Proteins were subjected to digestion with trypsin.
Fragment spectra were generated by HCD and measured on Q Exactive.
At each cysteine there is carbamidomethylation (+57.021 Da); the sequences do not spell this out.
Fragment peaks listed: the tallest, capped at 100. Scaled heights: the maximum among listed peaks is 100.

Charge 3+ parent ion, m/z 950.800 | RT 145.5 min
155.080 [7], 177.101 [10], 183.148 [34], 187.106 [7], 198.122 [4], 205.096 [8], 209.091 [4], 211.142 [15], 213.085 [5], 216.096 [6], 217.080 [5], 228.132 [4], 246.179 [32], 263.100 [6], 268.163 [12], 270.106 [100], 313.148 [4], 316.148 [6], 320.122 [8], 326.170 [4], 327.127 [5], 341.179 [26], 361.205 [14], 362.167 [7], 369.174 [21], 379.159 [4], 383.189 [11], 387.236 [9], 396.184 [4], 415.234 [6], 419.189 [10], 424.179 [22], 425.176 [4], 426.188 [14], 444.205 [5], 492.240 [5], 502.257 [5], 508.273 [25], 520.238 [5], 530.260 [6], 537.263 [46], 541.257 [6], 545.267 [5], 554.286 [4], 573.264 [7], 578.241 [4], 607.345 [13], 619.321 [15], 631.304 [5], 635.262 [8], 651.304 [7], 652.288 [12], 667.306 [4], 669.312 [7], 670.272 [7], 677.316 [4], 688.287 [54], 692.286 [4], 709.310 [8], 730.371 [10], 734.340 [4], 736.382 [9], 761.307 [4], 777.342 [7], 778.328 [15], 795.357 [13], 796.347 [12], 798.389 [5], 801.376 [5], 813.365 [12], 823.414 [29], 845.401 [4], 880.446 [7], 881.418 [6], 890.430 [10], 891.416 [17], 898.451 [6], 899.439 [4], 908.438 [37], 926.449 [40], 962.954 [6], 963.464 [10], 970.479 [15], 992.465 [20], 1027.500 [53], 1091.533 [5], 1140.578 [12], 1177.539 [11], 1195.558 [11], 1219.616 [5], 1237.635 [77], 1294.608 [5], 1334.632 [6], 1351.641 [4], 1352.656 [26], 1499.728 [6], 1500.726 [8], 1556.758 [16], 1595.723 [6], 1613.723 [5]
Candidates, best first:
  QPTNLDGSLPGDVGFDPLGFSEVFDVK - 99%
Modified residues: none | Molecular formula: C129H192N30O43 | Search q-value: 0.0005 | Observed mass: 2849.378 Da
Fragment ions:
246.179 → y2
361.205 → y3
508.273 → y4
607.345 → y5
736.382 → y6
823.414 → y7
970.479 → y8
1027.500 → y9
1140.578 → y10
1237.635 → y11
619.321 → y11^2+
1352.656 → y12
1499.728 → y13
1556.758 → y14
962.954 → y18^2+
1091.533 → y21^2+
554.286 → b5
669.312 → b6
813.365 → b8
926.449 → b9
1195.558 → b12
1294.608 → b13
1351.641 → b14
1613.723 → b16
1219.616 → y11-H2O
209.091 → b2-NH3
424.179 → b4-NH3
537.263 → b5-NH3
651.304 → b6-H2O
652.288 → b6-NH3
709.310 → b7-NH3
795.357 → b8-H2O
796.347 → b8-NH3
908.438 → b9-H2O
1177.539 → b12-H2O
1334.632 → b14-NH3
1595.723 → b16-H2O
198.122 → a2
898.451 → a9
155.080 → internal PG
177.101 → internal GF-CO
183.148 → internal LP-CO
205.096 → internal GF
211.142 → internal LP
213.085 → internal DP
216.096 → internal TN
217.080 → internal SE
228.132 → internal NL
263.100 → internal FD
268.163 → internal LPG
270.106 → internal PGD
313.148 → internal PTN
316.148 → internal SEV
320.122 → internal GFD
326.170 → internal DPL
362.167 → internal VFD
369.174 → internal PGDV
383.189 → internal LPGD
415.234 → internal PLGF
419.189 → internal DVGF
444.205 → internal TNLD
541.257 → internal PTNLD
573.264 → internal PGDVGF
631.304 → internal PLGFSE
1500.726 → y13 isotope